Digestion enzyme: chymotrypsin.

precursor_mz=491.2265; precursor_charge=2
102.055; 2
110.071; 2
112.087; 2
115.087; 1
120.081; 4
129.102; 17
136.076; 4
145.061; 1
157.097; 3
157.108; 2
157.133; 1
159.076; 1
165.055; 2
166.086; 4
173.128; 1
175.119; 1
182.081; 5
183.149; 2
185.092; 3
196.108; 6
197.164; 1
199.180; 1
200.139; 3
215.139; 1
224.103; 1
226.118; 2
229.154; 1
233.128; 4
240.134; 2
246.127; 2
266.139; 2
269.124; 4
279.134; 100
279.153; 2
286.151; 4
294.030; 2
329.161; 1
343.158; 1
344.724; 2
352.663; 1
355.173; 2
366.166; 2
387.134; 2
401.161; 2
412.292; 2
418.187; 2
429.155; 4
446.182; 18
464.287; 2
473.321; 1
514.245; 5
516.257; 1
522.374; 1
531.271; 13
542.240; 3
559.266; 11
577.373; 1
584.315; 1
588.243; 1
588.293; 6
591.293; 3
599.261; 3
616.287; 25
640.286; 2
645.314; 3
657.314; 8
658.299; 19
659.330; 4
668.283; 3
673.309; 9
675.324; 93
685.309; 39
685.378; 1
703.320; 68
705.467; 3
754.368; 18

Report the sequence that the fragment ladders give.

The precursor at m/z 491.2265 with charge 2+ has a neutral mass of 980.438 Da.

We read the y series from the C-terminus, starting from water plus a proton (19.018):
y1 182.081: +163.063 = Y
y2 279.134: +97.053 = P
y3 366.166: +87.032 = S
MH+ exceeds the last y ion by 615.28, corresponding to a gap (residues unknown)

b series, read from the N-terminus, beginning at a proton (1.007):
b2 286.151: +285.144 = possibly E + R, or V + W (order not shown)
b3 446.182: +160.031 = C(+57.02)
b4 559.266: +113.084 = L/I
b5 616.287: +57.021 = G
b6 703.320: +87.033 = S
From the final b ion to the whole peptide (MH+ minus water): 260.12 = possibly L/I + M(+15.99), or P + Y (order not shown)

What the steps support is [285.144 Da]C(+57.02)LGSPY; they leave the rest open. Each L may be isoleucine.

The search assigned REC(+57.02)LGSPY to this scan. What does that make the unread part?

RE weighs 285.144, for the gap of 285.144.
Whole peptide: calculated 980.439 Da, measured 980.438.

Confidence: 99%
Interpreted peaks: 102.055 is imm(E); 112.087 is imm(R-17); 136.076 is imm(Y); 145.061 is GS internal; 157.097 is SP-28 internal; 182.081 is y_1; 185.092 is SP internal; 269.124 is b_2-17; 279.134 is y_2; 286.151 is b_2; 343.158 is b_6-18^2+; 366.166 is y_3; 418.187 is a_3; 429.155 is b_3-17; 446.182 is b_3; 531.271 is a_4; 542.240 is b_4-17; 559.266 is b_4; 588.293 is a_5; 599.261 is b_5-17; 616.287 is b_5; 675.324 is a_6; 685.309 is b_6-18; 703.320 is b_6